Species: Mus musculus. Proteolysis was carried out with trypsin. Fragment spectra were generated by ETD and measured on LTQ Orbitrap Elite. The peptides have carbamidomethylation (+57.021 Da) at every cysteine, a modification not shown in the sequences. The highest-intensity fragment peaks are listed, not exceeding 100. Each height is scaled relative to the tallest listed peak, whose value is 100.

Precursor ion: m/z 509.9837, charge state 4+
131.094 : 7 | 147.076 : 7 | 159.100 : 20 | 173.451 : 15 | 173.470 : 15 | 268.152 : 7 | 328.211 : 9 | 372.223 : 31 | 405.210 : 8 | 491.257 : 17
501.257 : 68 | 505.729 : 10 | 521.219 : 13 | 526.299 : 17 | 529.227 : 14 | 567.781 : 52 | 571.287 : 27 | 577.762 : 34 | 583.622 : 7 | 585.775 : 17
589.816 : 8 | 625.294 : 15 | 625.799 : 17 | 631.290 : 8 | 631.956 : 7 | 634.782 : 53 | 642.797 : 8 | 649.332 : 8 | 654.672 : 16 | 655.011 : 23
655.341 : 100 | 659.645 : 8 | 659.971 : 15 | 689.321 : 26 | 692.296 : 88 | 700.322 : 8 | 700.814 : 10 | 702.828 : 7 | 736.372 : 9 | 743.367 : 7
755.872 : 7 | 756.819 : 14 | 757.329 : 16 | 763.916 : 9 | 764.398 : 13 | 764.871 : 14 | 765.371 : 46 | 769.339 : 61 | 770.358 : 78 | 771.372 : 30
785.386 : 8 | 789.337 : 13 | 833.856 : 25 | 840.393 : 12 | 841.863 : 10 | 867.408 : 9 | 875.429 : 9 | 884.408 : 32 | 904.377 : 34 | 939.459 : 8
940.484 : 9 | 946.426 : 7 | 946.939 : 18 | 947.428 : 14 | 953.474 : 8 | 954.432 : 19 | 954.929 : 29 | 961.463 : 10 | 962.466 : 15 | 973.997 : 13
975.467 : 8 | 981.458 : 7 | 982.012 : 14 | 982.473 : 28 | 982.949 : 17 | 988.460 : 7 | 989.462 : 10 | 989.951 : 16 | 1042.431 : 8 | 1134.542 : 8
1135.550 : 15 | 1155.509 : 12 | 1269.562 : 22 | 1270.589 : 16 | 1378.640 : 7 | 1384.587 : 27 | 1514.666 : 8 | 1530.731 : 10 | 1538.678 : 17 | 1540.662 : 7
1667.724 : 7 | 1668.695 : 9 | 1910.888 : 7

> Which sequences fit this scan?
EKPGPEDNLHDQCSPWK - 99%

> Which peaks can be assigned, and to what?
z1 (131.094) | c1 (147.076) | c3 (372.223) | z4 (501.257) | z8^2+ (521.219) | c5 (526.299) | c10^2+ (567.781) | z9^2+ (577.762) | c11^2+ (625.294) | c11^2+ isotope (625.799) | z16^3+ (631.290) | z10^2+ (634.782) | c6 (655.341) | c12^2+ (689.321) | z11^2+ (692.296) | z12^2+ (756.819) | c13^2+ (769.339) | c7 (770.358) | z6 (789.337) | z14^2+ (833.856) | c8 (884.408) | z7 (904.377) | z16^2+ (946.426) | c16^2+ (954.432) | c16^2+ isotope (954.929) | c10 (1134.542) | z10+1 (1269.562) | z11+1 (1384.587)

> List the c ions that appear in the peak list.
c1, c3, c5, c6, c7, c8, c10, c11, c12, c13 and c16.

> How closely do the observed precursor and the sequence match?
With a calculated m/z of 509.9837, the error comes to 0.0 ppm.